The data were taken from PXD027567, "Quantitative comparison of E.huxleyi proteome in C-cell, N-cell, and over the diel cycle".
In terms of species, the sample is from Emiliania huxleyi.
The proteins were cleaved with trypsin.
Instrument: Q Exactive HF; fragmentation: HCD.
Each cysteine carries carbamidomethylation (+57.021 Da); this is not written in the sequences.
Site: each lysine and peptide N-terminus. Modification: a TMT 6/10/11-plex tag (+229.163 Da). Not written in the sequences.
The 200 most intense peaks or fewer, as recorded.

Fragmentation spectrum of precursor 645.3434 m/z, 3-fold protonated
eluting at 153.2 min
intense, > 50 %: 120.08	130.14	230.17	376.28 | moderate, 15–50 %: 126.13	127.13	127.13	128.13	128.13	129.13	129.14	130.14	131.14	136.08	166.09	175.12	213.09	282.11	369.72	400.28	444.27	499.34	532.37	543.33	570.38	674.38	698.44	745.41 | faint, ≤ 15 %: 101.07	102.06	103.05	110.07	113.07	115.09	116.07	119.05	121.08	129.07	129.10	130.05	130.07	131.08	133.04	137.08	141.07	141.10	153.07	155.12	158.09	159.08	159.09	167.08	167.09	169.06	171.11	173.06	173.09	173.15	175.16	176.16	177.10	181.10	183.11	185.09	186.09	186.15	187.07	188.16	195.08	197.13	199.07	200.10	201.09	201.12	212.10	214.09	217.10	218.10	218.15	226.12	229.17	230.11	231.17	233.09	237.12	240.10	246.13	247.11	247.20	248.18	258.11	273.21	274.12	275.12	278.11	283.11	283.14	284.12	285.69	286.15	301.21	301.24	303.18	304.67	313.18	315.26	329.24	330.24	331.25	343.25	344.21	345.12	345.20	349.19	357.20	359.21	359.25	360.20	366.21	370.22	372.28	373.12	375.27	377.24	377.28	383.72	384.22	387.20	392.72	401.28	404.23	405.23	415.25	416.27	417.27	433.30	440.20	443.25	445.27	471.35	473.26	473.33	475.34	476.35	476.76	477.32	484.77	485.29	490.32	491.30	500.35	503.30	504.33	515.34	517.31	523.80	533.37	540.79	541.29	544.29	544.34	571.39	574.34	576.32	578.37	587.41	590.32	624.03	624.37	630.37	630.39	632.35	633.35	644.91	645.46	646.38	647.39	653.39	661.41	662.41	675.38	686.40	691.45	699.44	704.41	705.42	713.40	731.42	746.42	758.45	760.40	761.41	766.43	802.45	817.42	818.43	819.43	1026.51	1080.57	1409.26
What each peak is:
- 376.28: y1+
- 475.34: y2+
- 532.37: y3+
- 647.39: y4+
- 704.41: y5+
- 345.20: b1+
- 444.27: b2+
- 543.33: b3+
- 674.38: b4+
- 745.41: b5+
- 359.25: y1-NH3+
- 630.37: y4-NH3+
- 686.40: y5-H2O+
- 416.27: a2+
- 515.34: a3+
- 646.38: a4+
- 284.12: internal-APD
- 373.12: internal-PDC
- 133.04: imm(C(cam))
- 230.17: cleaved tag
- 126.13: reporter ion
- 127.13: reporter ion
- 127.13: reporter ion
- 128.13: reporter ion
- 128.13: reporter ion
- 129.13: reporter ion
- 129.14: reporter ion
- 130.14: reporter ion
- 130.14: reporter ion
- 131.14: reporter ion
- 231.17: cleaved tag isotope
- 377.28: y1+ isotope
- 417.27: a2+ isotope
- 445.27: b2+ isotope
- 476.35: y2+ isotope
- 533.37: y3+ isotope
- 544.34: b3+ isotope
- 675.38: b4+ isotope
- 705.42: y5+ isotope
- 746.42: b5+ isotope
Peptide call: DVVMAPDCIGDGVK - 99%
Elemental formula: C77[13C]8H142N18[15N]2O26S2
Theoretical neutral mass: 1933.0055 Da
Share of listed intensity explained: 47%
Cleavages seen: 10 of 13
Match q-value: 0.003
Likely also present: AVVAQYNAEQLITQR/3 at m/z 645.03, with y1+ 175.12, y2+ 303.18, b2+ 400.28, y3+ 404.23, b3+ 499.34, y4+ 517.31, b4+ 570.38, y5+ 630.39, b5+ 698.44, y6+ 758.45